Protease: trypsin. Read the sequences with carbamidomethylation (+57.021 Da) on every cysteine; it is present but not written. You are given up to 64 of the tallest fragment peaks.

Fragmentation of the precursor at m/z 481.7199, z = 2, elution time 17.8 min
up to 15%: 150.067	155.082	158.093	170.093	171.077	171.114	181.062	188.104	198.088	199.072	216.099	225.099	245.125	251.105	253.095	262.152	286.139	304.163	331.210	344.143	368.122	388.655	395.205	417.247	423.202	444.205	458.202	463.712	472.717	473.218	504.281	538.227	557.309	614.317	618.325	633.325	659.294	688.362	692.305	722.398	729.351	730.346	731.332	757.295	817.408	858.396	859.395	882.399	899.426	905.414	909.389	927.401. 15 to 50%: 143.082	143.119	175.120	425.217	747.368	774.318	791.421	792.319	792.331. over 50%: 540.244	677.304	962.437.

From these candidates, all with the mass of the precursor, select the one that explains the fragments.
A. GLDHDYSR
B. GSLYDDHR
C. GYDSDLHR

Choose A, GLDHDYSR. Count the b and y ions that match: 11 for A, 2 for B and 2 for C.

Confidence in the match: 0.99
Ion assignments:
a2 143.119
y1-NH3 158.093
b2 171.114
y1 175.120
internal DH-CO 225.099
y2-NH3 245.125
internal YS 251.105
internal DH 253.095
y2 262.152
b3 286.139
internal DHD 368.122
a4 395.205
b4 423.202
y3 425.217
y7-H2O++ 444.205
prec-H2O++ 472.717
prec-H2O++ isotope 473.218
b5 538.227
y4 540.244
y5-H2O 659.294
y5 677.304
y6-H2O 774.318
y6 792.331
y7 905.414
prec 962.437